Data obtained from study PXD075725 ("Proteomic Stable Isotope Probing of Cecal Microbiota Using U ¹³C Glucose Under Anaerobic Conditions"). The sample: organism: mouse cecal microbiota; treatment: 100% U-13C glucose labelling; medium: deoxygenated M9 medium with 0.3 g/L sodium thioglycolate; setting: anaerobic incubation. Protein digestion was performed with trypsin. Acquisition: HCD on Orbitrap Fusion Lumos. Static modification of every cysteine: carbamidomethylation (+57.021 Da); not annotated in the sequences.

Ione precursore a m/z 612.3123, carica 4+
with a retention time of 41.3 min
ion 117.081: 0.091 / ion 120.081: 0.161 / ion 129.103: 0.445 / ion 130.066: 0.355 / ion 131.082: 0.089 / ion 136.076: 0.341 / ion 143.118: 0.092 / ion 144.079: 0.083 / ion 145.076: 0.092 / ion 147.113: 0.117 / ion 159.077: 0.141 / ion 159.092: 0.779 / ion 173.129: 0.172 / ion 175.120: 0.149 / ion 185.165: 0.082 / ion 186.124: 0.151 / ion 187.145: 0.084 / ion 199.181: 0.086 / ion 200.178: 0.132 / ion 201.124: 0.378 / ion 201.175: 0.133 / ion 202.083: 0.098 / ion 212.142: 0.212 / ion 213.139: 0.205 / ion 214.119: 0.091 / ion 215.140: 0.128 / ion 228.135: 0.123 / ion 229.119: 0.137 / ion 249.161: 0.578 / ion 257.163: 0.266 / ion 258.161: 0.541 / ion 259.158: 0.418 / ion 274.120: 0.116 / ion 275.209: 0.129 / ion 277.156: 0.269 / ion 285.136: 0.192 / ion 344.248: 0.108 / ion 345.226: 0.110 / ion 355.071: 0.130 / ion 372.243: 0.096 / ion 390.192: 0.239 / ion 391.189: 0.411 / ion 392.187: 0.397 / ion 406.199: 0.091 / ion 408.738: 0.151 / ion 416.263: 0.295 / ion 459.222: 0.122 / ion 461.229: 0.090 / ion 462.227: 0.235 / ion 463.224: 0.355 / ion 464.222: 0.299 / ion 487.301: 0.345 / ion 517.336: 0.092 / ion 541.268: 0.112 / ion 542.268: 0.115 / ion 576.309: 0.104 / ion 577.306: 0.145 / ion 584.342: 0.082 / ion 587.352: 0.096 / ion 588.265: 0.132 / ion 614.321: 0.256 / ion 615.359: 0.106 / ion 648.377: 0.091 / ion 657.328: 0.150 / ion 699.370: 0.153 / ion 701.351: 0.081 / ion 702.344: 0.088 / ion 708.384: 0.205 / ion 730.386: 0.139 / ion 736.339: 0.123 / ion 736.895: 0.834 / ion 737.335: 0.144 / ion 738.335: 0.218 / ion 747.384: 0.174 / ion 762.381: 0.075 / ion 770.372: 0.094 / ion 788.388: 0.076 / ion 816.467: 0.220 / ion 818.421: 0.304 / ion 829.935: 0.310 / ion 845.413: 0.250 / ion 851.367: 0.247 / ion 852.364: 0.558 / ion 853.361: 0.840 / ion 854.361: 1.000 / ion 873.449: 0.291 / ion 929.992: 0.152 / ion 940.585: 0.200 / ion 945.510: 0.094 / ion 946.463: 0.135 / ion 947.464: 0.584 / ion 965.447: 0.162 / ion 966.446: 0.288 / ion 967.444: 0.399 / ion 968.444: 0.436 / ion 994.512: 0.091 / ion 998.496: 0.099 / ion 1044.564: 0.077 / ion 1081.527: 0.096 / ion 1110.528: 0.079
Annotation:
147.113 → y1
275.209 → y2
517.336 → y4
648.377 → y5
816.467 → y7
408.738 → y7^2
945.510 → y8
708.384 → y13^2
736.895 → y14^2
829.935 → y15^2
873.449 → y16^2
929.992 → y17^2
994.512 → y18^2
159.077 → b2
459.222 → b5
588.265 → b6
701.351 → b7
788.388 → b8
129.103 → y1-H2O
770.372 → b8-H2O
131.082 → a2
542.268 → internal PAMIE
159.092 → imm W
Peptide call: TGSNVELSWGGGEKVEPAMIEKK (near certain, 99%)
Mods: none
Chemical formula: C106H172N28O36S
Observed mass: 2445.220 Da
Order not fixed by the main ion series: T1-G2, S3-V5, G11-V15, P17-A18, I20-E21
Probable co-eluting peptide: DIKVQDWTDDQAAAVR (3+), giving y1 175.120, b2 229.119, y3 345.226, y4 416.263, y5 487.301, b5 584.342, y6 615.359, b6 699.370, y7 730.386, y8 845.413, y9 946.463